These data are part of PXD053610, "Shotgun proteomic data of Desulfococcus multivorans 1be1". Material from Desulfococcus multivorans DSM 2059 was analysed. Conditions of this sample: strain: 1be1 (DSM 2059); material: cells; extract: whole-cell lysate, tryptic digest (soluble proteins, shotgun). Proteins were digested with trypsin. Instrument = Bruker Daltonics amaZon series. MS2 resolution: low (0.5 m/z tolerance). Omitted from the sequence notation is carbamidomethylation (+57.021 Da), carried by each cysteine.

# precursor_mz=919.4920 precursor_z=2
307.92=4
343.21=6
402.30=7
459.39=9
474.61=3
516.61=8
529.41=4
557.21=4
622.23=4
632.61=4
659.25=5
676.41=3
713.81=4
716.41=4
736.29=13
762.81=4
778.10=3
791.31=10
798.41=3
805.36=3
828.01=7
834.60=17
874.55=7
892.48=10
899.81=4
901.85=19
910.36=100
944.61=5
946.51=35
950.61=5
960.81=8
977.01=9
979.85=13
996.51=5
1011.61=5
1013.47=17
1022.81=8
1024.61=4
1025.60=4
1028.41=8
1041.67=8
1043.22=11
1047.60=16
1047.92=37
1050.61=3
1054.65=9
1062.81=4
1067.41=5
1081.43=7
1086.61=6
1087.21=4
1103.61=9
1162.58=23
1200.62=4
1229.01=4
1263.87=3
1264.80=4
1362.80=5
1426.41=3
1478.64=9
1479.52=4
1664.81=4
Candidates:
  GLLGAYTDTPINYVNAR - confident, 99%
Calculated mass: 1836.9370 Da
Protein: D-3-phosphoglycerate dehydrogenase (dsmv_0083, S7VBG2)
Protein positions: 376-392
Organism: Desulfococcus multivorans
Neutral mass: 1836.969 Da
Peak identities:
  343.21 y3-NH3
  459.39 y4
  557.21 b6-H2O
  622.23 y5
  632.61 y11++
  676.41 b7
  713.81 y12++
  736.29 y6
  778.10 y14++
  791.31 b8
  834.60 y15++
  874.55 b9-H2O
  892.48 b9
  910.36 precursor-H2O++
  946.51 y8
  1047.92 y9
  1162.58 y10
  1362.80 b13-NH3
  1478.64 b14
  1479.52 b14 isotope